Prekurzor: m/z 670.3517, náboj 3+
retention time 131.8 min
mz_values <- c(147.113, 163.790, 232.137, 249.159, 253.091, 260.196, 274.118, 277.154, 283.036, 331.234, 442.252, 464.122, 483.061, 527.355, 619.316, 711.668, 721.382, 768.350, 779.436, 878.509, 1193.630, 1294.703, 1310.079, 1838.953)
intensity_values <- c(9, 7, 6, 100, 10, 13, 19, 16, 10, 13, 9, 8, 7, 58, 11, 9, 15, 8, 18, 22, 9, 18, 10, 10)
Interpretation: YLGSFFTDSLVHDPVALK
Assignment confidence: 99%
Not ruled out: none
PTMs: none | Formula: C95H141N21O27 | Precursor mass error: +1.3 ppm | Intensity explained: 70% | Cleavages seen: 9 of 17 | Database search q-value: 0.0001 | Taxon: Sparus aurata
Peak identities: 147.113 = y1; 249.159 = a2; 253.091 = internal HD; 260.196 = y2; 277.154 = b2; 331.234 = y3; 527.355 = y5; 721.382 = y13²⁺; 779.436 = y7; 878.509 = y8; 1294.703 = y12

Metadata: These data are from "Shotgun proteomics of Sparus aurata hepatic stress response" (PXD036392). The analysed material came from Sparus aurata. Conditions of this sample: material: liver; trial: net handling; time: 45 days. The digest was prepared with trypsin. Instrument used: Q Exactive.